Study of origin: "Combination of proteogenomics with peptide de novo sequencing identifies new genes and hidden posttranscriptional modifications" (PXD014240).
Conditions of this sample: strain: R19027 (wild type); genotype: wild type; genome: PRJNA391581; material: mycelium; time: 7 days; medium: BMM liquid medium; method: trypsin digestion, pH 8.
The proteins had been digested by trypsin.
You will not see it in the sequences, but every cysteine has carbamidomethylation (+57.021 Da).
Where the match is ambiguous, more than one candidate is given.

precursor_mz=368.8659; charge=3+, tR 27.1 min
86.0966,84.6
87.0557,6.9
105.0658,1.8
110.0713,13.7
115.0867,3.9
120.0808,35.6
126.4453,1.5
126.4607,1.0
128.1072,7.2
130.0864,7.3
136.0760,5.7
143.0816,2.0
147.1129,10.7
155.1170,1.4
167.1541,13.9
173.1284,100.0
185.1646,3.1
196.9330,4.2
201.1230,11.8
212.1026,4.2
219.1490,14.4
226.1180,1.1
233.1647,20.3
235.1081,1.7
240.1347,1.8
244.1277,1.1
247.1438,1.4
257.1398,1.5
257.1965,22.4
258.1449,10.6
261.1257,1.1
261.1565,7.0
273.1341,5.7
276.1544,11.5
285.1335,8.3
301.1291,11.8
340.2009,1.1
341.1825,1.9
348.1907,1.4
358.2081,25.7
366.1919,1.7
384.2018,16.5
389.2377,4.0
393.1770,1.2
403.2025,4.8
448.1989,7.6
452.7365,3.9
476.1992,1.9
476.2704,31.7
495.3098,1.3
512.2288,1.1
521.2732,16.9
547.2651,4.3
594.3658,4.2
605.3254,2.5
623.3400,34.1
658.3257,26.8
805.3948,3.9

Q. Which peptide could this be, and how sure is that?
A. SIVFHYPNK, secure, 99%

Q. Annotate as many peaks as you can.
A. L/I immonium at 86.0966, N immonium at 87.0557, H immonium at 110.0713, F immonium at 120.0808, y1-17 at 130.0864, Y immonium at 136.0760, y1 at 147.1129, a2 at 173.1284, b2 at 201.1230, internal-PN at 212.1026, internal-VF-28 at 219.1490, y2-17 at 244.1277, internal-VF at 247.1438, internal-FH-28 at 257.1398, y2 at 261.1565, internal-HY-28 at 273.1341, internal-FH at 285.1335, internal-HY at 301.1291, y3-17 at 341.1825, y3 at 358.2081, internal-VFH at 384.2018, y6(2+) at 403.2025, internal-FHY at 448.1989, y7(2+) at 452.7365, y4 at 521.2732, internal-VFHY at 547.2651, y5 at 658.3257, y6 at 805.3948

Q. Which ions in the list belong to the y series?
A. y1, y2, y3, y4, y5, y6 and y7.

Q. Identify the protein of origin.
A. superoxide dismutase (SMACR_00396, A0A8S8ZVL3), residues 162 to 170.

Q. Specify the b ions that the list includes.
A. b2.

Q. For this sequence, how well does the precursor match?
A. Theory gives m/z 368.8661; the error is then -0.5 ppm.